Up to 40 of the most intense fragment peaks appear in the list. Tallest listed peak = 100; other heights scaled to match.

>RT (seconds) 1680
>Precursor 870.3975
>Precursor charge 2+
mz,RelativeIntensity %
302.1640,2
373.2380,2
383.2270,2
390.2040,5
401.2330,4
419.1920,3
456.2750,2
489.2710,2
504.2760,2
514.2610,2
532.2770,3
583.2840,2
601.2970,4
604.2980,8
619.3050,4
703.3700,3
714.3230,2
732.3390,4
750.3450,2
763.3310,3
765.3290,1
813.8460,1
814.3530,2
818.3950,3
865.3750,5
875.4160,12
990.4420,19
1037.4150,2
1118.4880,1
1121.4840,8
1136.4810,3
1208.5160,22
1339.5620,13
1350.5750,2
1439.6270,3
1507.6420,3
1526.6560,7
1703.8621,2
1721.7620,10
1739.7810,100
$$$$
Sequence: ITSVMSMDGDVDVSQR
Match confidence: 99%
Modified residues: none | Theoretical neutral mass: 1738.7866 Da | Intensity explained: 89% | From protein: Activator of Hsp90 ATPase AHSA1-like N-terminal domain-containing protein (PDIGIT_LOCUS3480, A0A9W4XG41) | Position in protein: 42-57 | Measured neutral mass: 1738.780 Da
Interpreted peaks: precursor (1739.7810), y11 (1208.5160), y9 (990.4420), y12 (1339.5620), y8 (875.4160), y10 (1121.4840), y5 (604.2980), y3 (390.2040), b8 (865.3750), b4 (401.2330), b6-H2O (601.2970), b7-H2O (732.3390), b6 (619.3050), y6 (703.3700), b5 (532.2770), b11 (1136.4810), TSVM internal (419.1920), y14++ (763.3310), y14-H2O (1507.6420), y7 (818.3950), b10 (1037.4150), b7 (750.3450), y15++ 13C (814.3530), b4-H2O (383.2270), b13 (1350.5750), y4 (489.2710), b3 (302.1640), b5-H2O (514.2610), y15++ (813.8460), b11-H2O (1118.4880)

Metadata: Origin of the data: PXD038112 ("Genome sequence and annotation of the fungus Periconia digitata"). The sample was taken from Periconia digitata. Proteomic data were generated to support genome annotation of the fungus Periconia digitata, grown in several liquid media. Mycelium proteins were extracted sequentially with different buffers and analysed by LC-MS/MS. Sample details: strain: Y3 (CNCM I-4278); material: mycelium. The digest was prepared with trypsin. MS/MS acquired on timsTOF Pro.